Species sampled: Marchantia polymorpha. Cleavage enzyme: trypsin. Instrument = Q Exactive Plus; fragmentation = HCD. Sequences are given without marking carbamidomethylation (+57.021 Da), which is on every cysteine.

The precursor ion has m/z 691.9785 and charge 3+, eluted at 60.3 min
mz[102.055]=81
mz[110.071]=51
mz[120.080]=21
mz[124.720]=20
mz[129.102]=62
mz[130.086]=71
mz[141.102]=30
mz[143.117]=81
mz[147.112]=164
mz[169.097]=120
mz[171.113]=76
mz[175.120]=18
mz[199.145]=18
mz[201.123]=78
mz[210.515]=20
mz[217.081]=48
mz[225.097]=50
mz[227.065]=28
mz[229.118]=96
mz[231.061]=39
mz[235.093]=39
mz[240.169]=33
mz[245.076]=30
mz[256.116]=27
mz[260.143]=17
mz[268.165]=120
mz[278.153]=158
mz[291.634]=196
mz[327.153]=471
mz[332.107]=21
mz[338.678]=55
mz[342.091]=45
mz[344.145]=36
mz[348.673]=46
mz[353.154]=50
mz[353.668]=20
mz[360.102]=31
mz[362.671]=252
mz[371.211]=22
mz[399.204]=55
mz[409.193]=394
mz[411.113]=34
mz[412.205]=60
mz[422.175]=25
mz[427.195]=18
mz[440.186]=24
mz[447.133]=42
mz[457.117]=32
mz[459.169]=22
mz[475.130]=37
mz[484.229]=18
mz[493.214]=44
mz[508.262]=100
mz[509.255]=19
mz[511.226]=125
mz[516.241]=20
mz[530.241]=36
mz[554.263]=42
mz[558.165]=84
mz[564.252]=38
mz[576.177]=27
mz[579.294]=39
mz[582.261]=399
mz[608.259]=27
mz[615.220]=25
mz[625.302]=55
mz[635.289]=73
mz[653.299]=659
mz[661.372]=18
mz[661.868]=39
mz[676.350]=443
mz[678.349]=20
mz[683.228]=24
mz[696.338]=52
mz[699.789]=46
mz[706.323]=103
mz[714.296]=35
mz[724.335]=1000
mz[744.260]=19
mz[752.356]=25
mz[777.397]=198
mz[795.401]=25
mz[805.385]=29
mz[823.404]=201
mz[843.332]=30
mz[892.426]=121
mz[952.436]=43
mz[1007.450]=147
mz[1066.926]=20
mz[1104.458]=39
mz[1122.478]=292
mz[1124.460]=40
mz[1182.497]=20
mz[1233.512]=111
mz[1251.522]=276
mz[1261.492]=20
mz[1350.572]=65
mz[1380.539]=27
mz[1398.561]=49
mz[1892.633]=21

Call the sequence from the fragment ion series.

For precursor m/z 691.9785 and charge 3+: neutral mass 2072.914 Da.

y series | from C-terminus | start H2O + H+ (19.018):
y1 147.112: +128.094 = K
y2 278.153: +131.041 = M
y3 409.193: +131.040 = M
y4 508.262: +99.069 = V
y5 579.294: +71.032 = A
y6 676.350: +97.056 = P
y7 777.397: +101.047 = T
y8 892.426: +115.029 = D
y9 1007.450: +115.024 = D
y10 1122.478: +115.028 = D
y11 1251.522: +129.044 = E
Between the last y ion and the whole peptide (MH+): 822.40 = residues not identified by this step

Series: b; read from: N-terminus; start: a proton (1.007):
b2 225.097: +224.090 = a mass that would fit H + S
b? 353.154: +128.057 = a mass that would fit Q, or A + G
b? 440.186: +87.032 = S
b? 511.226: +71.040 = A
b? 582.261: +71.035 = A
b? 653.299: +71.038 = A
b? 724.335: +71.036 = A
b? 823.404: +99.069 = V
b? 952.436: +129.032 = E
b? 1182.497: +230.061 = perhaps D + D
b? 1398.561: +216.064 = a mass that would fit D + T, or E + S

The steps fix {224.090}{128.057}SAAAAVEDDDTPAVMMK, where a mass stands for residues that they leave open.

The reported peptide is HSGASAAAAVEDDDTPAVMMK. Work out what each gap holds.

224.090 = HS (calculated 224.091)
128.057 = GA (calculated 128.059)
Whole peptide: calculated 2072.914 Da, measured 2072.914.

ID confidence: confident, 99%
What each peak is:
b9+	724.34
b8+	653.30
b8++	327.15
y6+	676.35
b7+	582.26
y3+	409.19
y10+	1122.48
y11+	1251.52
b9++	362.67
b10+	823.40
y7+	777.40
b7++	291.63
y1+	147.11
y2+	278.15
y9+	1007.45
b6+	511.23
y8+	892.43
int. PA	169.10
int. PAV	268.17
y11-H2O+	1233.51
b9-H2O+	706.32
y4+	508.26
int. VE	229.12
Imm-E	102.06
int. AV-CO	143.12
int. VE-CO	201.12
int. AV	171.11
b8-H2O+	635.29
y1-NH3+	130.09
y1-H2O+	129.10
b10++	412.21
y6++	338.68
a8+	625.30
int. PAVM	399.20
a9+	696.34
Imm-H	110.07
b4+	353.15
b2+	225.10
b15+	1398.56
int. DT	217.08
b15++	699.79
int. EDD-H2O	342.09
b6-H2O+	493.21
b11+	952.44
int. DDDT	447.13
a7+	554.26
y5+	579.29
y10-H2O+	1104.46
int. DD	231.06
b7-H2O+	564.25
int. EDDD	475.13
int. VED	344.15
int. PAVMM	530.24
int. EDD	360.10
int. ED	245.08
int. PA-CO	141.10
b10-H2O+	805.39
int. ED-H2O	227.07
b6++	256.12
b5-H2O+	422.18
b5+	440.19
int. VEDD	459.17
int. DDT	332.11
b13+	1182.50
b9-H2O++	353.67
y2-H2O+	260.14